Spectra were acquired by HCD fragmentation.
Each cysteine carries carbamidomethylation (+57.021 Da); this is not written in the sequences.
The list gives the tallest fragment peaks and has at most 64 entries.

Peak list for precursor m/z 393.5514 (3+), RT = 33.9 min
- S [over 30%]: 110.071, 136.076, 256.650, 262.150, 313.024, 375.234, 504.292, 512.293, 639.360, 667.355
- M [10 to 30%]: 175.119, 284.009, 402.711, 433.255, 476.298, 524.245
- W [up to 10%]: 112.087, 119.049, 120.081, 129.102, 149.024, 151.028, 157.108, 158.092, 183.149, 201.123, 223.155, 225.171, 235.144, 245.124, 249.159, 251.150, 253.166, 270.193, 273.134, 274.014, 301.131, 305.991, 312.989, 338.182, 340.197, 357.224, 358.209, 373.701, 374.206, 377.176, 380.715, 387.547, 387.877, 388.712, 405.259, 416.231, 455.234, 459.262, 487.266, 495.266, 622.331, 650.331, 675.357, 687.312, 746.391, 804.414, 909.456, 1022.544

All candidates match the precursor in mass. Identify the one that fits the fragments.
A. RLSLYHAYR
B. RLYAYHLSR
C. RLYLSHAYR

Candidate B.

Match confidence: very strong, 99%
Ions assigned:
y3	375.234
b5	667.355
imm. H	110.071
imm. Y	136.076
b4	504.292
y4	512.293
a5	639.360
y4++	256.650
y2	262.150
a4	476.298
b3	433.255
y1	175.119
b6++	402.711
y5	675.357
internal-HL	251.150
y5++	338.182
y3-H2O	357.224
y2-NH3	245.124
b2	270.193
parent-NH3+++	387.877
b5-NH3	650.331
y6	746.391
internal-HL-CO	223.155
b4-NH3	487.266
a3	405.259
y3-NH3	358.209
y1-NH3	158.092
b6	804.414
y7	909.456
y1-H2O	157.108
y4-NH3	495.266
imm. R-NH3	112.087
internal-YH	301.131
y8	1022.544
internal-LS	201.123
b2-NH3	253.166
y7++	455.234
b3-NH3	416.231
y6++	373.701
internal-YH-CO	273.134
parent-H2O+++	387.547